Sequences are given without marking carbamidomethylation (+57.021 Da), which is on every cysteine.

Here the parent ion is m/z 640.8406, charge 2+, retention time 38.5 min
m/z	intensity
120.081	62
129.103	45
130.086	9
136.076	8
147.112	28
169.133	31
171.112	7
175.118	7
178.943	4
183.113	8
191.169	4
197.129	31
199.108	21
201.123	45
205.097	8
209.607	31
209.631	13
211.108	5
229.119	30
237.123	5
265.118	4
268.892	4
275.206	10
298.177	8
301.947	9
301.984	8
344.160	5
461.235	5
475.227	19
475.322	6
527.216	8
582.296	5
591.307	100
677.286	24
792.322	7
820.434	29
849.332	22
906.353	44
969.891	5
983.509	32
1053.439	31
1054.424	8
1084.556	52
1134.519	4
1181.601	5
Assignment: VPTYSEESLKK, probability 99%
Molecular formula: C57H93N13O20
Intensity explained: 58%
Bond coverage: 7 of 10
Cleavage: one end was not made by the enzyme
Order not fixed by the main ion series: S5-E7, S8-L9
What each peak is:
* 591.307 = y_10(2+)
* 1084.556 = y_9
* 129.103 = y_1-18
* 201.123 = int SL
* 983.509 = y_8
* 197.129 = b_2
* 169.133 = a_2
* 820.434 = y_7
* 147.112 = y_1
* 199.108 = int PT
* 275.206 = y_2
* 130.086 = y_1-17
* 298.177 = b_3
* 183.113 = int SL-18
* 136.076 = Imm-Y
* 171.112 = int PT-28
* 475.322 = y_4
* 1181.601 = y_10
* 461.235 = b_4
* 237.123 = int TY-28
* 582.296 = y_10-18(2+)
* 265.118 = int TY

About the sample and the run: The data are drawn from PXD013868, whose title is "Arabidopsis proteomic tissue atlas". The sample originates from Arabidopsis thaliana. Sample details: strain: Columbia-0; genotype: wild type. The sample was digested using trypsin. Acquisition: HCD on Q Exactive HF.